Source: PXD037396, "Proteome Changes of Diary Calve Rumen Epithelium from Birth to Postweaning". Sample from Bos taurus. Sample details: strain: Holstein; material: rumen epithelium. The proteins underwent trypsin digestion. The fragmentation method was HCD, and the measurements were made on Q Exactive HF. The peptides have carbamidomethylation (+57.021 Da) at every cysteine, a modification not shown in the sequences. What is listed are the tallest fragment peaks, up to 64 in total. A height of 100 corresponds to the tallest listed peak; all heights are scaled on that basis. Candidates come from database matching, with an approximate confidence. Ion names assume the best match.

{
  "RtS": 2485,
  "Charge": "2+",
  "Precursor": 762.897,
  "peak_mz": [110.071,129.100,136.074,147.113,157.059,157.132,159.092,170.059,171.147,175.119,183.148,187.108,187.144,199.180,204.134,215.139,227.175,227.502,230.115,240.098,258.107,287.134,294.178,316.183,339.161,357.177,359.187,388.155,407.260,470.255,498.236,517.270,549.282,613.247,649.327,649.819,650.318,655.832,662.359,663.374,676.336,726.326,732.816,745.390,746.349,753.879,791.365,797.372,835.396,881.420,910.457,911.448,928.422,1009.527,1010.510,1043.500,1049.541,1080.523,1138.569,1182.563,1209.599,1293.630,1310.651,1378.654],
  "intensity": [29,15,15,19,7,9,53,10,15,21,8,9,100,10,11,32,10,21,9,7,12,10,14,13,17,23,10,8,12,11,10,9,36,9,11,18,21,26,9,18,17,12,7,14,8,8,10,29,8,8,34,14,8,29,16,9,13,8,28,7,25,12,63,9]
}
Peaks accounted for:
m/z 147.113: y1
m/z 204.134: y2
m/z 613.247: y6
m/z 726.326: y7
m/z 797.372: y8
m/z 910.457: y9
m/z 1009.527: y10
m/z 1138.569: y11
m/z 1209.599: y12
m/z 1310.651: y13
m/z 655.832: y13^2
m/z 215.139: b2
m/z 316.183: b3
m/z 1049.541: b10
m/z 129.100: y1-18
m/z 187.108: y2-17
m/z 1293.630: y13-17
m/z 187.144: a2
m/z 753.879: p-18^2
Ranking:
  TITAEVLAIDGNTGK and a sodium ion in place of a proton (+21.982 Da), position not fixed by the fragments (90%)
Protein: Desmoglein 3 (DSG3, E1BM91) | Species: Bos taurus | Measured neutral mass: 1523.779 Da